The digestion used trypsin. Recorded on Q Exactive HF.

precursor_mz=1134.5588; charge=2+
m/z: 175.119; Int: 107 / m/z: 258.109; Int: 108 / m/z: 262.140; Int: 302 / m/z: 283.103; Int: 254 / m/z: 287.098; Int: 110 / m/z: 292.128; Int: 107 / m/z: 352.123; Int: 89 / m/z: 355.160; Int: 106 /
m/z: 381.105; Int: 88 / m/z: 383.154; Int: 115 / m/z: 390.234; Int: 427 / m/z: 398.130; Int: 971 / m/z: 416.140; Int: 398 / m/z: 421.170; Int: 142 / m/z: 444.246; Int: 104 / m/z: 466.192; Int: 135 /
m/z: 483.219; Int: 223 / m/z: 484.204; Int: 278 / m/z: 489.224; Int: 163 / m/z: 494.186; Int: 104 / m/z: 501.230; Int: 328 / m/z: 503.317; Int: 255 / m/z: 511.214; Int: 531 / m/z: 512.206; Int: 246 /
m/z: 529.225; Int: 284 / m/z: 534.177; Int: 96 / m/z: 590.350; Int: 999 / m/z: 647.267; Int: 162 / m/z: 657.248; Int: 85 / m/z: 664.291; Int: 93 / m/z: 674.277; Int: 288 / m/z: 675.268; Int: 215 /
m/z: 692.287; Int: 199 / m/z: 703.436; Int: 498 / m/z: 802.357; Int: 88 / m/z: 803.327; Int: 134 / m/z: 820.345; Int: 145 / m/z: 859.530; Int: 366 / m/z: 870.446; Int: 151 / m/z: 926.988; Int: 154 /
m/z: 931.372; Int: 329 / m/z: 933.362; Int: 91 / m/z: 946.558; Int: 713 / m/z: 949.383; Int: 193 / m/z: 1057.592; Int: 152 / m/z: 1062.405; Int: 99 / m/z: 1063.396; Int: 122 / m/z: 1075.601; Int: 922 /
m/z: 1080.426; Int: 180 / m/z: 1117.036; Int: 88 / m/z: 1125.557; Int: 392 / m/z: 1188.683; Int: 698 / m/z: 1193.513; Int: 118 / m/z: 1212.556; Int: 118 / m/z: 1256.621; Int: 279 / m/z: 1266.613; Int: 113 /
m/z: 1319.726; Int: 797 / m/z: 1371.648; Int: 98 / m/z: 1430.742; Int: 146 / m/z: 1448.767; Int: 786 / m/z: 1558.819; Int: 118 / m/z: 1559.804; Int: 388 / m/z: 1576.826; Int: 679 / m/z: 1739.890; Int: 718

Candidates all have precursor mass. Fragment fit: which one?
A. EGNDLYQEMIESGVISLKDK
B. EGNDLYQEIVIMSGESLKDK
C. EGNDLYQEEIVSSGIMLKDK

A
Matched b and y ions stand at 22 for A, 15 for B and 14 for C.

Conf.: 99%
Fragment ions:
int(QE)	258.11
y2	262.14
b3-H2O	283.10
int(GND)	287.10
int(YQ)	292.13
y3	390.23
b4-H2O	398.13
b4	416.14
int(YQE)	421.17
int(SLKD)	444.25
a5	501.23
y4	503.32
b5-H2O	511.21
b5	529.23
y5	590.35
a6	664.29
b6-H2O	674.28
b6-NH3	675.27
b6	692.29
y6	703.44
b7-NH3	803.33
b7	820.35
y8	859.53
y15^2	870.45
y16^2	926.99
b8-H2O	931.37
y9	946.56
b8	949.38
y10-H2O	1057.59
b9-NH3	1063.40
y10	1075.60
b9	1080.43
p-H2O^2	1125.56
y11	1188.68
b10	1193.51
y12	1319.73
y13-H2O	1430.74
y13	1448.77
y14-H2O	1558.82
y14-NH3	1559.80
y14	1576.83
y15	1739.89